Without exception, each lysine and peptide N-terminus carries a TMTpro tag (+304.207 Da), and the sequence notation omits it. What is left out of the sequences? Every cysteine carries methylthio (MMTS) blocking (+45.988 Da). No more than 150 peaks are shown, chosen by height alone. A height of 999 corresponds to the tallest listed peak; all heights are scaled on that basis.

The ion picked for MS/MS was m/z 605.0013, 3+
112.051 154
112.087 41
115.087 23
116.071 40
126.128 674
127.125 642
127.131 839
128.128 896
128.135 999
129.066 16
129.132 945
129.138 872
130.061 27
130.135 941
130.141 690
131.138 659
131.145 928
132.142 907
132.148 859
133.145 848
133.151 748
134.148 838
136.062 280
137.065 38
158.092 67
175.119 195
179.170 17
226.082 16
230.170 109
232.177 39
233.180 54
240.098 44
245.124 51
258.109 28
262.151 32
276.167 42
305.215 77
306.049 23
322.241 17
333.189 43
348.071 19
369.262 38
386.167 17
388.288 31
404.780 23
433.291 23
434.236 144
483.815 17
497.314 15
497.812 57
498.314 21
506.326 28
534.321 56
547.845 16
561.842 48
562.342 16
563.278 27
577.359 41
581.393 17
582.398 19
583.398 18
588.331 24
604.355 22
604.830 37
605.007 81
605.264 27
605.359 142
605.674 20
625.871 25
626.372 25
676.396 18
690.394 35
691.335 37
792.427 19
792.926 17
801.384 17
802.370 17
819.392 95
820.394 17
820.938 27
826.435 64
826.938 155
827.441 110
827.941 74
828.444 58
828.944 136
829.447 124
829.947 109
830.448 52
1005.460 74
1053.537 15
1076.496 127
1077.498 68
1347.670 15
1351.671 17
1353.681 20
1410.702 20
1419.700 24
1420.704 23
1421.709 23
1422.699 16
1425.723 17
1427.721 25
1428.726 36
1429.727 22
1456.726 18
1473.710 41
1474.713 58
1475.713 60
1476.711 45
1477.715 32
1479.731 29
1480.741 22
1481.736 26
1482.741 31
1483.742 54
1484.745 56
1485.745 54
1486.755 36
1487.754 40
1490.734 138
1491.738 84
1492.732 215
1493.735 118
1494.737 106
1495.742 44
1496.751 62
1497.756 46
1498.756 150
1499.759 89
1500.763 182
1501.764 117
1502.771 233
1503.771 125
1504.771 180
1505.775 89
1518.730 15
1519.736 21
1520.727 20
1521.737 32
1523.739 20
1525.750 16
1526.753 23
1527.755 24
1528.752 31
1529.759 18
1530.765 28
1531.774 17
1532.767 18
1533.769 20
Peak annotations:
R-NH3 immonium	112.09
reporter ion	126.13
reporter ion	127.13
reporter ion	127.13
reporter ion	128.13
reporter ion	128.14
reporter ion	129.13
reporter ion	129.14
reporter ion	130.14
reporter ion	130.14
reporter ion	131.14
reporter ion	131.15
reporter ion	132.14
reporter ion	132.15
reporter ion	133.15
reporter ion	133.15
reporter ion	134.15
y1-NH3	158.09
y1	175.12
int(AGE-H2O)	240.10
y2-NH3	245.12
int(AGE)	258.11
y2	262.15
tag ion	305.22
y3	333.19
b1++	369.26
int(EQQ)	386.17
b2++	404.78
b3++	433.29
y4	434.24
b4++	497.81
b4++ isotope	498.31
b5++	561.84
b5++ isotope	562.34
y5	563.28
parent+++	605.01
b6++	625.87
b6++ isotope	626.37
b7++	690.39
y6	691.34
y7-H2O	801.38
y7-NH3	802.37
y7	819.39
y7 isotope	820.39
y9	1005.46
y10	1076.50
y10 isotope	1077.50
Top hit: KAGEQQETASR
Certainty: 0.99
Not ruled out: n/a
Mods: only the fixed ones
Mass error: -9.1 ppm
Matched intensity: 73%
Cleavages seen: 10 of 10
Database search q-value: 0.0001
Measured neutral mass: 1811.982 Da

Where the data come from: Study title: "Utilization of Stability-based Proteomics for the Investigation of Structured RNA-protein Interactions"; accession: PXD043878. Sample origin: Homo sapiens. Sample conditions: strain: LNCaP; material: nuclear lysate. Digestion enzyme: trypsin. Fragmentation by HCD; spectra measured on Orbitrap Exploris 480.